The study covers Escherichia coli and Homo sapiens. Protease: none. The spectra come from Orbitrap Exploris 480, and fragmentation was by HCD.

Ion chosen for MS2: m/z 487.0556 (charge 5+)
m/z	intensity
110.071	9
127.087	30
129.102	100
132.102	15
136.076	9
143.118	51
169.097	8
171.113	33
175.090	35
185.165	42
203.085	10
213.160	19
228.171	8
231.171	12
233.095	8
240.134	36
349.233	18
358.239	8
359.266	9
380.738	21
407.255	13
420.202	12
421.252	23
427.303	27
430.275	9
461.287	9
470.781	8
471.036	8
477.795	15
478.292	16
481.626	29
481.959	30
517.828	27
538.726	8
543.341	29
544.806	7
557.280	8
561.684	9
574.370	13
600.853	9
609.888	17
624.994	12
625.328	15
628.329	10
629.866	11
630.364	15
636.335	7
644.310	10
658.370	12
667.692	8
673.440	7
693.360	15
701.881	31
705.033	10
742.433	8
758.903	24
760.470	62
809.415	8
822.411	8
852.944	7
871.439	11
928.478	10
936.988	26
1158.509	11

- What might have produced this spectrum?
  VAMEKPASTNSDDVRDEKVKVL
Probability: 0.99

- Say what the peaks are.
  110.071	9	?
127.087	30	?
129.102	100	?
132.102	15	y1
136.076	9	?
143.118	51	a2
169.097	8	?
171.113	33	b2
175.090	35	?
185.165	42	?
203.085	10	?
213.160	19	y2-H2O
228.171	8	?
231.171	12	y2
233.095	8	?
240.134	36	?
349.233	18	y6-H2O^2+
358.239	8	y6^2+
359.266	9	y3
380.738	21	?
407.255	13	?
420.202	12	?
421.252	23	?
427.303	27	?
430.275	9	?
461.287	9	?
470.781	8	?
471.036	8	?
477.795	15	?
478.292	16	?
481.626	29	?
481.959	30	?
517.828	27	?
538.726	8	?
543.341	29	y9^2+
544.806	7	?
557.280	8	?
561.684	9	?
574.370	13	?
600.853	9	y10^2+
609.888	17	?
624.994	12	y17^3+
625.328	15	y17^3+ isotope
628.329	10	?
629.866	11	?
630.364	15	?
636.335	7	?
644.310	10	?
658.370	12	y11^2+
667.692	8	y18^3+
673.440	7	?
693.360	15	?
701.881	31	y12^2+
705.033	10	?
742.433	8	?
758.903	24	y13^2+
760.470	62	?
809.415	8	?
822.411	8	?
852.944	7	y15^2+
871.439	11	?
928.478	10	y17-NH3^2+
936.988	26	y17^2+
1158.509	11	?

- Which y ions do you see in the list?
  y1, y2, y3, y6, y9, y10, y11, y12, y13, y15, y17 and y18.

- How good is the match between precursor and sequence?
  Expected m/z 487.0558; deviation -0.3 ppm.